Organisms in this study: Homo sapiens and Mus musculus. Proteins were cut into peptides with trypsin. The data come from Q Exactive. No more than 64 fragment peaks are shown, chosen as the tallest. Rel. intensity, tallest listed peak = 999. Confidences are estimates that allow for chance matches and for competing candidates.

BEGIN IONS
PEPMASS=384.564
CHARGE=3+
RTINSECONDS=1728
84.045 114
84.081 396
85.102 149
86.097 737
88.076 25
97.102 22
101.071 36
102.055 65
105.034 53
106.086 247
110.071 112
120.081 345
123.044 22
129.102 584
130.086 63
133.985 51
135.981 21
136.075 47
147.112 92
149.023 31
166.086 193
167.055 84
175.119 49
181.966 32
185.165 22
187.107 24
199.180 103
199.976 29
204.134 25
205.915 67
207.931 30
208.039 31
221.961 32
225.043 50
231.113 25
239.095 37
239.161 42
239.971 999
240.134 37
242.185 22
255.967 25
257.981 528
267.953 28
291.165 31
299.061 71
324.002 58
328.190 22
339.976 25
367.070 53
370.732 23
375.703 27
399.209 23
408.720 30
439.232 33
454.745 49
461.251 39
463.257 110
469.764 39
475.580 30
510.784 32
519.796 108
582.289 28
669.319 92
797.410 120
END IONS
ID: IIKKSSGFSGK
Certainty: 0.99
Also possible: nothing close
Modifications: none; Chemical formula: C52H90N14O15; Calculated monoisotopic mass: 1150.6710 Da; Share of listed intensity explained: 44%; Neutral mass: 1150.670 Da; Residues whose order the peaks leave open: S6-F8
Fragment annotation:
| m/z | ion |
|---|---|
| 86.097 | Imm-L/I |
| 129.102 | y1-H2O |
| 84.081 | Imm-K-NH3 |
| 120.081 | Imm-F |
| 797.410 | y8 |
| 463.257 | y9 2+ |
| 519.796 | y10 2+ |
| 199.180 | a2 |
| 669.319 | y7 |
| 147.112 | y1 |
| 130.086 | y1-NH3 |
| 454.745 | y9-NH3 2+ |
| 291.165 | y3 |
| 582.289 | y6 |
| 204.134 | y2 |
| 187.107 | y2-NH3 |
| 399.209 | y8 2+ |
| 242.185 | b4 2+ |